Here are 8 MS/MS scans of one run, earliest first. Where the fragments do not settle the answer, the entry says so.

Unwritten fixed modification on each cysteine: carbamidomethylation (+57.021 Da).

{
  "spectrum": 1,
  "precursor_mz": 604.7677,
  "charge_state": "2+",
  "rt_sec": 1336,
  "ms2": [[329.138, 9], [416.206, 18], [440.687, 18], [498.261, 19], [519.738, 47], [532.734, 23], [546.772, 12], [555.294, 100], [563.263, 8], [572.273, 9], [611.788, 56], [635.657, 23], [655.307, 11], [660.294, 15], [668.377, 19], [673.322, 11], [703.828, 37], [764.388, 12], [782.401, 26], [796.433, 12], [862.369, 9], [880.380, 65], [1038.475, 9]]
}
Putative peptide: TGSS[Phospho]GALGPPER (tentative); or TGS[Phospho]SGALGPPER (doubtful); or T[Phospho]GSSGALGPPER (doubtful)
From protein: Protein phosphatase 1 regulatory subunit 12C (PPP1R12C, Q9BZL4)
Residues: 425-436
Precursor neutral mass: 1207.521 Da
Peak annotations (best match):
555.294 → y5
668.377 → y6
498.261 → y4
796.433 → y8

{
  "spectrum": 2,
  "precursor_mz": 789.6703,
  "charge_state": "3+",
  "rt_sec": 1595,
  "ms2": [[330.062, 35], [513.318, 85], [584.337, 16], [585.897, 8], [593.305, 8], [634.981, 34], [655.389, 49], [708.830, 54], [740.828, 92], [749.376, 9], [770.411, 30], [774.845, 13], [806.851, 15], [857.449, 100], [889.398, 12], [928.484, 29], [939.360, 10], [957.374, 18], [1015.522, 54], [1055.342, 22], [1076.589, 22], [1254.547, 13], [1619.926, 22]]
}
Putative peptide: S[Phospho]VSESHTSCPAESASDAAPLQR (doubtful); or SVS[Phospho]ESHTSCPAESASDAAPLQR (doubtful); or SVSES[Phospho]HTSCPAESASDAAPLQR (doubtful); or SVSESHT[Phospho]SCPAESASDAAPLQR (doubtful)
Precursor neutral mass: 2365.989 Da
Peak annotations (best match):
857.449 → y8
513.318 → y4
1015.522 → y10
655.389 → y6
770.411 → y7
928.484 → y9
1055.342 → b9
957.374 → b9-H3PO4

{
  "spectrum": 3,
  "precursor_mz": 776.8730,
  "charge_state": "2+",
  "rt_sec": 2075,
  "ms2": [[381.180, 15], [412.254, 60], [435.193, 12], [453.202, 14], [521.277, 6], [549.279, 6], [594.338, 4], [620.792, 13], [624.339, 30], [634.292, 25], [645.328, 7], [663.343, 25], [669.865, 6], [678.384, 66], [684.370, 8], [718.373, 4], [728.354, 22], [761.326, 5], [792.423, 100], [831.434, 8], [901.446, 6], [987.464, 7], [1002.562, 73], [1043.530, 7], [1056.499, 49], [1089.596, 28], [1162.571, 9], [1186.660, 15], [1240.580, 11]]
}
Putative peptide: AAGS[Phospho]PSPLPAPDPAPK (fairly confident)
Calculated monoisotopic mass: 1551.7334 Da
Precursor mass error: -1.3 ppm
Intensity explained: 59%
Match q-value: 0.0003
From protein: Tether containing UBX domain for GLUT4 (ASPSCR1, Q9BZE9)
Residues: 497-512
Precursor neutral mass: 1551.731 Da
Residues the ladder does not order: A1-S4, P7-L8, P9-A10, P11-D12, P13-K16
Peak annotations:
792.423 → y8
1002.562 → y10
412.254 → y4
624.339 → y6
1089.596 → y11
663.343 → b8-H3PO4
1186.660 → y12
381.180 → internal PAPD
453.202 → b6-H3PO4
831.434 → b10-H3PO4
1043.530 → b12-H3PO4
761.326 → b8

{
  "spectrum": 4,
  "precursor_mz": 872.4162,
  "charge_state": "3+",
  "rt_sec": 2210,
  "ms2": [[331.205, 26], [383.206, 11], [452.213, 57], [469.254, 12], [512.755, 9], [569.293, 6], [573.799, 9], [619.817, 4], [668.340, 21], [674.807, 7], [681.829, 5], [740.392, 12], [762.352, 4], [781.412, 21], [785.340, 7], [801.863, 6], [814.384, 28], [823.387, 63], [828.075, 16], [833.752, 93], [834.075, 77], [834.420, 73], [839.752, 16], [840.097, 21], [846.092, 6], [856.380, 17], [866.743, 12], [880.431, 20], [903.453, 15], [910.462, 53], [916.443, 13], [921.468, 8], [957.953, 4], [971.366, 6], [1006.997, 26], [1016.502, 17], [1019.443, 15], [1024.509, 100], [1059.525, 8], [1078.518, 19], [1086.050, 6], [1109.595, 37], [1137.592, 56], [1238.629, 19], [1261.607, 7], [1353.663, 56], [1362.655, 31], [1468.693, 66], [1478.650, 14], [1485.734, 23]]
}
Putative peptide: RPEPSTLENITDDKYATVSS[Phospho]PSK (tentative); or RPEPSTLENITDDKYAT[Phospho]VSSPSK (doubtful); or RPEPSTLENITDDKYATVSSPS[Phospho]K (doubtful); or RPEPSTLENITDDKYATVS[Phospho]SPSK (doubtful)
From protein: OTU domain-containing protein 4 (OTUD4, Q01804)
Residues: 527-549
Precursor neutral mass: 2614.227 Da
Peak annotations (best match):
1024.509 → b9
1468.693 → b13
1353.663 → b12
1137.592 → b10
910.462 → b8
1109.595 → a10
1006.997 → b18-H2O++
668.340 → b6
781.412 → b7
880.431 → b15++
1238.629 → b11
856.380 → y8
839.752 → prec-H3PO4+++
1019.443 → y9
1478.650 → y13
866.743 → prec-NH3+++
383.206 → b3
512.755 → b9++
921.468 → y9-H3PO4
1059.525 → b19++
785.340 → y7
569.293 → b10++
619.817 → b11++
957.953 → b17-NH3++

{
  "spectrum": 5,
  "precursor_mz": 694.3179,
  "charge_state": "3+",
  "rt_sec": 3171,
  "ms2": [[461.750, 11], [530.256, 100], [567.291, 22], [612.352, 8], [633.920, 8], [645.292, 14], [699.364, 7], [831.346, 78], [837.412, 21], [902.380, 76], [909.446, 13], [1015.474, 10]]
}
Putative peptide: AAVQELSSS[Phospho]ILAGEDPEER (tentative); or AAVQELSS[Phospho]SILAGEDPEER (doubtful); or AAVQELS[Phospho]SSILAGEDPEER (doubtful)
From protein: Presenilin-1 (PSEN1, P49768)
Residues: 359-377
Precursor neutral mass: 2079.932 Da
Peak annotations (best match):
530.256 → y4
831.346 → y7
902.380 → y8
645.292 → y5
1015.474 → y9
699.364 → b7

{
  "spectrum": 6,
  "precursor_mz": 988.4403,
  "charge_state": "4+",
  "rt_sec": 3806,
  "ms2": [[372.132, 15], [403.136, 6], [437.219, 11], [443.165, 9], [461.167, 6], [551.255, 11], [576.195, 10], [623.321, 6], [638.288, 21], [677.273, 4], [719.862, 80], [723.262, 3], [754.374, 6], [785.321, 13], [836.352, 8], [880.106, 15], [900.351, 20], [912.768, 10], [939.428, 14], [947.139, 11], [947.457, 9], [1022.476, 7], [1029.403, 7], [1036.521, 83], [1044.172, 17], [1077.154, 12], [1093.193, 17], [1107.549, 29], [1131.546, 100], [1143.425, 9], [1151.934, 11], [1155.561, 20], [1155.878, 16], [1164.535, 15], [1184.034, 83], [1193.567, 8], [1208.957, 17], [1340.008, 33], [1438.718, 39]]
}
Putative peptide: [Acetyl]-MESADFYEAEPRPPMSSHLQS[Phospho]PPHAPSSAAFGFPR (leaning); or [Acetyl]-MESADFY[Phospho]EAEPRPPMSSHLQSPPHAPSSAAFGFPR (doubtful)
From protein: CCAAT/enhancer-binding protein alpha (CEBPA, P49715)
Residues: 1-35
Precursor neutral mass: 3949.732 Da
Peak annotations (best match):
1036.521 → y10
719.862 → y14++
1438.718 → y14
1107.549 → y11
912.768 → y25+++
576.195 → b5
443.165 → b4-H2O
1193.567 → y22++
1022.476 → y28+++
461.167 → b4
623.321 → y5
754.374 → y15-H3PO4++
723.262 → b6

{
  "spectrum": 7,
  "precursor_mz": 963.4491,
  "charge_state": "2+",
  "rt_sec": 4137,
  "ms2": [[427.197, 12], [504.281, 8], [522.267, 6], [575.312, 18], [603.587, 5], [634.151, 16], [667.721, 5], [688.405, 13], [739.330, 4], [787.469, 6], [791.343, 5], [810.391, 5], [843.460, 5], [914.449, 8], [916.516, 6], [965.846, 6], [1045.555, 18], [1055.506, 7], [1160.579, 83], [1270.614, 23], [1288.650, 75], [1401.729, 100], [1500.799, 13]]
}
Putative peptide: GGS[Phospho]GSVLQDEEVLASLER (leaning); or GGSGS[Phospho]VLQDEEVLASLER (doubtful)
From protein: Ubiquitin-associated protein 1 (UBAP1, Q9NZ09)
Residues: 203-220
Precursor neutral mass: 1924.884 Da
Peak annotations (best match):
1401.729 → y12
1160.579 → y10
1288.650 → y11
1270.614 → y11-H2O
1045.555 → y9
575.312 → y5
688.405 → y6
1500.799 → y13
427.197 → b6-H3PO4
914.449 → prec-H3PO4++
504.281 → y4
787.469 → y7
916.516 → y8

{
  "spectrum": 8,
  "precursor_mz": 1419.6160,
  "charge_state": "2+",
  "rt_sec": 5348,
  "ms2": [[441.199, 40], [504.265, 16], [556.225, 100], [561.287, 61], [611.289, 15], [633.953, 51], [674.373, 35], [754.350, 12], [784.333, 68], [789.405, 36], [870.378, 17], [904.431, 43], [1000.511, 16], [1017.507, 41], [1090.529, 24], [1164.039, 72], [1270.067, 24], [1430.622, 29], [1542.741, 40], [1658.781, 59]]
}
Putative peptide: DGELPVEDDIDLS[Phospho]DVELDDLGKDEL (fairly confident)
Calculated monoisotopic mass: 2837.2267 Da
Precursor mass error: -3.3 ppm
Intensity explained: 51%
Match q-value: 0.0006
From protein: Protein disulfide-isomerase A6 (PDIA6, Q15084)
Residues: 416-440
Precursor neutral mass: 2837.217 Da
Residues the ladder does not order: D1-E16, K22-L25
Peak annotations:
556.225 → internal PVEDD
561.287 → y5
904.431 → y8
1017.507 → y9
1542.741 → y14-H3PO4
441.199 → internal PVED
789.405 → y7
674.373 → y6
504.265 → y4

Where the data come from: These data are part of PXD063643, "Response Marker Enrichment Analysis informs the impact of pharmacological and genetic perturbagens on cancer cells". The sample is from Homo sapiens. This study builds and validates an enrichment method, Response Marker Enrichment Analysis, for inferring the effects of drugs on cancer cells from proteomics data. In this phosphoproteomics set, three acute myeloid leukaemia cell lines (P31/FUJ, MV4-11, HL-60) were treated with cytarabine for 2, 6 or 24 hours or left as controls, in triplicate, to build compound activity marker signatures. Conditions of this sample: strain: MV4-11; material: acute myeloid leukaemia cell line cells; health: acute myeloid leukaemia; treatment: cytarabine; dose: 2 µM; time: 24 h; extract: phosphopeptide enrichment (TiO2). Enzyme: trypsin. MS used: Q Exactive.